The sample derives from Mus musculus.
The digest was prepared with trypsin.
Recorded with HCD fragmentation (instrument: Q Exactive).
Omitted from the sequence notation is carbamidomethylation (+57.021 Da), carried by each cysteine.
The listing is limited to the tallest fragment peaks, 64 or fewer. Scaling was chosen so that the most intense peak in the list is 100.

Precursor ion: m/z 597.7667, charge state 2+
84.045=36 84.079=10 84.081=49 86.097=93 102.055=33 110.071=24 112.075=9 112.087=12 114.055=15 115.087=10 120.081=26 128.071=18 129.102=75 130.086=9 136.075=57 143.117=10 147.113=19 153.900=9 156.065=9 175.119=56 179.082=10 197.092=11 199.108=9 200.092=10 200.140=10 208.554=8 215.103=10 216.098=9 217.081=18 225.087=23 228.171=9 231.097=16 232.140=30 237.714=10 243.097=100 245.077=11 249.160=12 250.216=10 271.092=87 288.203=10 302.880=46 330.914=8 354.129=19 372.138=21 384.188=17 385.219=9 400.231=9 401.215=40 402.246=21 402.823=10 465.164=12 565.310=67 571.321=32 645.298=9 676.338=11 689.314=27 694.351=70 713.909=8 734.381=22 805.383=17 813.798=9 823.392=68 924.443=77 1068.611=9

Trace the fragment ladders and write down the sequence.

The precursor has m/z 597.7667 and charge 2+, which gives a neutral mass of 1193.519 Da.

For the y series, read from the C-terminus and start from water plus a proton (19.018):
y1 175.119: +156.101 = R
y2 288.203: +113.084 = L/I
y3 402.246: +114.043 = N
y4 565.310: +163.064 = Y
y5 694.351: +129.041 = E
y6 823.392: +129.041 = E
y7 924.443: +101.051 = T
What is left from the last y ion to MH+: 270.08 = a gap, not read here

We read the b series from the N-terminus, starting from a proton (1.007):
b1 156.065: +155.058 = E with the terminal +26.02
b2 271.092: +115.027 = D
b3 372.138: +101.046 = T

The matching peptide is (+26)-EDTEEYNLR; 1193.520 Da is its calculated mass. The ladders do not distinguish L from I.

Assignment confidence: 90%
Fragment assignments: a2 at 243.097; immonium L/I at 86.097; b2 at 271.092; y7 at 924.443; y5 at 694.351; y6 at 823.392; y4 at 565.310; immonium Y at 136.075; y1 at 175.119; immonium E-H2O at 84.045; immonium E at 102.055; y3 at 402.246; b3 at 372.138; b3-H2O at 354.129; a1 at 128.071; internal DT at 217.081; y6-H2O at 805.383; internal TE at 231.097; immonium R-NH3 at 112.087; y5-H2O at 676.338; y2 at 288.203; b1 at 156.065; y3-NH3 at 385.219